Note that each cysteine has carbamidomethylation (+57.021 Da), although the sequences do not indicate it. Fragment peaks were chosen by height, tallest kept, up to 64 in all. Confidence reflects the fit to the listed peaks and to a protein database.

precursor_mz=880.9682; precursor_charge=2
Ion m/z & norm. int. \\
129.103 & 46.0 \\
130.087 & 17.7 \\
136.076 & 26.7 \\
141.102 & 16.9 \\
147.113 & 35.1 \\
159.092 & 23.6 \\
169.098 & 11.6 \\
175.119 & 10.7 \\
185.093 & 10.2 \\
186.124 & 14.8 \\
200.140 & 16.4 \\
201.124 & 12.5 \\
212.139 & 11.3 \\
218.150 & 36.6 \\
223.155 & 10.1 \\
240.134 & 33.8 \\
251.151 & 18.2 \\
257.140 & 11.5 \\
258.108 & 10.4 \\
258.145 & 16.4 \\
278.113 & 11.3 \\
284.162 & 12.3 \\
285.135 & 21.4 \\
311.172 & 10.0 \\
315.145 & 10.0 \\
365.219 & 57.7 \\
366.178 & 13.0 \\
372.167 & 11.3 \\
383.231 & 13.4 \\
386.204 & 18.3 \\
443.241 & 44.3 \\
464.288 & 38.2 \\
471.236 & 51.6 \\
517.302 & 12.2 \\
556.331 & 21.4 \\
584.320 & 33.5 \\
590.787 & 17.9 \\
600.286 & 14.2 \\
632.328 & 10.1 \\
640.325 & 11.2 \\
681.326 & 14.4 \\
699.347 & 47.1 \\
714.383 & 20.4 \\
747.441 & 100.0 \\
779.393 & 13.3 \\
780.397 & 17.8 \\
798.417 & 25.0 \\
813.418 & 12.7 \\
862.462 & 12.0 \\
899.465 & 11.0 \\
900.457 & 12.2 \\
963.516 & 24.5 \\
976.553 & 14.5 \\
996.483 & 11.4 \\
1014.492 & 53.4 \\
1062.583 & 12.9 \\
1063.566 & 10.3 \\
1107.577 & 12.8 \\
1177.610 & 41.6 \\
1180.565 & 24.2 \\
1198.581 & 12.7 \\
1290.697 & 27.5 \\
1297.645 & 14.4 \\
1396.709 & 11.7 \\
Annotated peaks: y(1)-H2O = 129.103; y(1)-NH3 = 130.087; y(1) = 147.113; b(2)-H2O = 169.098; PS internal = 185.093; y(2)-H2O = 200.140; y(2)-NH3 = 201.124; y(2) = 218.150; HL-CO internal = 223.155; HL internal = 251.151; FH-CO internal = 257.140; PSV internal = 284.162; FH internal = 285.135; y(3) = 365.219; HLD internal = 366.178; SFH internal = 372.167; PSVV internal = 383.231; a(4) = 443.241; y(4) = 464.288; b(4) = 471.236; b(5) = 584.320; b(11)-H2O++ = 590.787; b(12)-H2O++ = 640.325; b(6) = 699.347; y(13)++ = 714.383; y(7) = 747.441; b(7) = 798.417; y(8) = 862.462; b(8) = 899.465; y(9) = 963.516; b(9)-H2O = 996.483; b(9) = 1014.492; y(10) = 1062.583; y(11) = 1177.610; b(11)-H2O = 1180.565; b(11) = 1198.581; y(12) = 1290.697; b(12) = 1297.645; b(13) = 1396.709
Ranking:
1. VSFHLDVTDPSVVFAK (prob. 99%)
Mods: none
Calculated monoisotopic mass: 1759.9145 Da
Error: +4.2 ppm
Intensity explained: 72%
Protein: Obscurin (OBSCN, A0A8W4FKS7)
Protein positions: 1726-1741
Neutral mass: 1759.922 Da
Order taken from the database: V1-F3, P10-S11

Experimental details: Species: Sus scrofa domesticus. Recorded for this sample: material: decellularized heart extracellular matrix hydrogel. Enzymatic digestion was performed using trypsin. The instrument in this experiment was Q Exactive HF; ions were fragmented by HCD.